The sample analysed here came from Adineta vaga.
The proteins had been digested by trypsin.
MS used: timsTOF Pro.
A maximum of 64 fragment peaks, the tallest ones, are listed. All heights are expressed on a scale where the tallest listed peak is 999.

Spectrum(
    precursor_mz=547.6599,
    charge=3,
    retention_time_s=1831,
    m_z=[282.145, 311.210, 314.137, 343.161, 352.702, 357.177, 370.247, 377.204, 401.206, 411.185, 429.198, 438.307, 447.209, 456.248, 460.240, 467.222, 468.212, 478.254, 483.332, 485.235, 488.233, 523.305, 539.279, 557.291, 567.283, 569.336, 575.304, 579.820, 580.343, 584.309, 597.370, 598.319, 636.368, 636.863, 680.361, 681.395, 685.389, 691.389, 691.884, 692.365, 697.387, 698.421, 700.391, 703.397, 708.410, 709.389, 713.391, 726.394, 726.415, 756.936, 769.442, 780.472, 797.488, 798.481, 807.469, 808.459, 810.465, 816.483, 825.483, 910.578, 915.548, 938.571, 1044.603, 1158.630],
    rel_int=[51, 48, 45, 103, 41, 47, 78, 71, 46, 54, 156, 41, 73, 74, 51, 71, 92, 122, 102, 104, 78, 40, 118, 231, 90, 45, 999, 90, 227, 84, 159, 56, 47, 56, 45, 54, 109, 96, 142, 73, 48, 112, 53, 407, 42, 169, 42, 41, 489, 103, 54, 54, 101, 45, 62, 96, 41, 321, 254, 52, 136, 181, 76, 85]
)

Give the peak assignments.
377.204 (y3), 478.254 (y4), 575.304 (y5), 703.397 (y6), 816.483 (y7), 915.548 (y8), 1044.603 (y9), 1158.630 (y10), 579.820 (y10^2+), 636.368 (y11^2+), 700.391 (y12^2+), 756.936 (y13^2+), 370.247 (b3), 483.332 (b4), 597.370 (b5), 726.415 (b6), 825.483 (b7), 938.571 (b8), 460.240 (y4-H2O), 557.291 (y5-H2O), 685.389 (y6-H2O), 798.481 (y7-H2O), 691.389 (y12-H2O^2+), 691.884 (y12-NH3^2+), 580.343 (b5-NH3), 708.410 (b6-H2O), 709.389 (b6-NH3), 807.469 (b7-H2O), 808.459 (b7-NH3), 698.421 (a6), 797.488 (a7), 910.578 (a8), 343.161 (internal NEV), 357.177 (internal LNE), 429.198 (internal PTTE), 438.307 (internal VIKP), 456.248 (internal LNEV), 485.235 (internal QLNE)

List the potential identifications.
KLQLNEVIKPTTEK 0.99

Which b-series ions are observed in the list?
b3, b4, b5, b6, b7 and b8.

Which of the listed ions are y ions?
y3, y4, y5, y6, y7, y8, y9, y10, y11, y12 and y13.

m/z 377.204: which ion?
The peak at m/z 377.204 is y3: the last 3 residues (TEK), charge 1+.